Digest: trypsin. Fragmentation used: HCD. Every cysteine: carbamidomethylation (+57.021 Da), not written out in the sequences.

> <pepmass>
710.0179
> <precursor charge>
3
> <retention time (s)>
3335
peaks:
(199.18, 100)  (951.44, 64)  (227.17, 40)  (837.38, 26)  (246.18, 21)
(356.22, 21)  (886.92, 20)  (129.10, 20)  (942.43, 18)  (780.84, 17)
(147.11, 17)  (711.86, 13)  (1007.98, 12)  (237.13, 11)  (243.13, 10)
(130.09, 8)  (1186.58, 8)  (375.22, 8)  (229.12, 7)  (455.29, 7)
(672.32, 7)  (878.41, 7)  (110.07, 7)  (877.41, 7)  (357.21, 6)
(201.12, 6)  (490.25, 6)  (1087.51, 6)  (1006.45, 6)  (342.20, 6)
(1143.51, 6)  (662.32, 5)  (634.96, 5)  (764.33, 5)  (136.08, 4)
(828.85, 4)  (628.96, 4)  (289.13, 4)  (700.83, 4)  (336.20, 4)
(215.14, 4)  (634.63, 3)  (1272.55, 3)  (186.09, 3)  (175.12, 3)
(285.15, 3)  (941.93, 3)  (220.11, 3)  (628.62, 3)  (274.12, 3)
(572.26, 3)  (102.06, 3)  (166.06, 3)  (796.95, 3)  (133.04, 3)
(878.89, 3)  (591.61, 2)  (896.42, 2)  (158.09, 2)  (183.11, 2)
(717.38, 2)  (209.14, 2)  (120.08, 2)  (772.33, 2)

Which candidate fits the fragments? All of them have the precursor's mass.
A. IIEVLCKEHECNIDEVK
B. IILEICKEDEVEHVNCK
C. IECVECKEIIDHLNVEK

Answer: A
Totals of matched b and y ions: 20 for A, 4 for B and 5 for C.

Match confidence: secure, 99%
Peak assignments: y1 at 147.11 | y2 at 246.18 | y3 at 375.22 | y4 at 490.25 | y6 at 717.38 | y7 at 877.41 | y8 at 1006.45 | y9 at 1143.51 | y9^2 at 572.26 | y10 at 1272.55 | y11^2 at 700.83 | y12^2 at 780.84 | y13^2 at 837.38 | y14^2 at 886.92 | y14^3 at 591.61 | y15^2 at 951.44 | y15^3 at 634.63 | y16^2 at 1007.98 | y16^3 at 672.32 | b2 at 227.17 | b3 at 356.22 | b4 at 455.29 | b15^2 at 941.93 | y1-H2O at 129.10 | y1-NH3 at 130.09 | y3-H2O at 357.21 | y12-NH3^2 at 772.33 | y14-NH3^2 at 878.41 | y15-H2O^2 at 942.43 | a2 at 199.18 | EV-CO internal at 201.12 | IE-CO internal at 215.14 | EV internal at 229.12 | IE internal at 243.13 | LC internal at 274.12 | CK internal at 289.13 | IEV internal at 342.20 | imm E at 102.06 | imm H at 110.07 | imm C(cam) at 133.04 | y15^3 13C at 634.96